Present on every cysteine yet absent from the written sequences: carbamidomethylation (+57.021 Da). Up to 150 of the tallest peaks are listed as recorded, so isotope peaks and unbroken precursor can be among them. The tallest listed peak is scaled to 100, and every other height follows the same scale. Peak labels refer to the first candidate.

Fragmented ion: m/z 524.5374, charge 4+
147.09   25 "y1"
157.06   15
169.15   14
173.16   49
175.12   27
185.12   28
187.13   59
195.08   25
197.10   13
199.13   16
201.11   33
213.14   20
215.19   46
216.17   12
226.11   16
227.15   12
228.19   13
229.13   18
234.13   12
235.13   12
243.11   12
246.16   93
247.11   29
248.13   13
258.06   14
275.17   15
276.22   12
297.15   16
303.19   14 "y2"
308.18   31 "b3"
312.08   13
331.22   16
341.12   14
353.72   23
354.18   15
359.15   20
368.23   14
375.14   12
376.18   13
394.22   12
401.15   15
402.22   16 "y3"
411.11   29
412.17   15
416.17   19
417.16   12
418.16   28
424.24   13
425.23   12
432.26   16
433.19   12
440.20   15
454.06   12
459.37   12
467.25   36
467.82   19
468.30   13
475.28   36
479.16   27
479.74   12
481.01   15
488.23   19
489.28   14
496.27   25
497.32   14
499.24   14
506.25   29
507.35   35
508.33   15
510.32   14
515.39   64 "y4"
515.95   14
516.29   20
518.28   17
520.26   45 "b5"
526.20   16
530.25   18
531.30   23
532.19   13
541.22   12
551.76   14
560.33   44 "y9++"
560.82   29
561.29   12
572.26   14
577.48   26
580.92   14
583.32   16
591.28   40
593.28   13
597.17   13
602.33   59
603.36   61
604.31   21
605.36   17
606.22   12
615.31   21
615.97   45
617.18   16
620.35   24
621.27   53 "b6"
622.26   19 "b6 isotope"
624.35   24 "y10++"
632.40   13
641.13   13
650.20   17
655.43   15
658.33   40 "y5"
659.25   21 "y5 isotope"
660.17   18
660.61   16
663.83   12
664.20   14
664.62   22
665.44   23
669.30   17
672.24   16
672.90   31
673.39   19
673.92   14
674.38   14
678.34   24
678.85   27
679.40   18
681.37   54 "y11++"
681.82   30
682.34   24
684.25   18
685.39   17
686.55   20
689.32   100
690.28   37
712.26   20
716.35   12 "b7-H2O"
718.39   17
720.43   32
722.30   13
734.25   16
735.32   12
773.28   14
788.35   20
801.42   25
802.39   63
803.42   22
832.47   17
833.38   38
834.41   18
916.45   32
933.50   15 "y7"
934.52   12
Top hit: LGHPDTLNQGEFKE[Methyl]LVRK (confidence 0.85); alternatively something unlisted (confidence 0.15)
Formula: C93H151N27O28; Calculated monoisotopic mass: 2094.1222 Da; Mass error: -0.8 ppm; Backbone bonds with an ion: 12 of 17; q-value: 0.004; Source protein: Protein S100-A9 (S100A9, P06702); Protein positions: 26-43; Protein's organism: Homo sapiens

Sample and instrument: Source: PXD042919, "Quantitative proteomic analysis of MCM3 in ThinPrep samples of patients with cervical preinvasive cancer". The origin of the sample is Homo sapiens. Sample details: material: cervical cytology cells (ThinPrep liquid-based sample); method: Orbitrap Fusion Lumos, DDA. The sample was digested using trypsin. The fragment scans are low resolution (about ±0.5 m/z).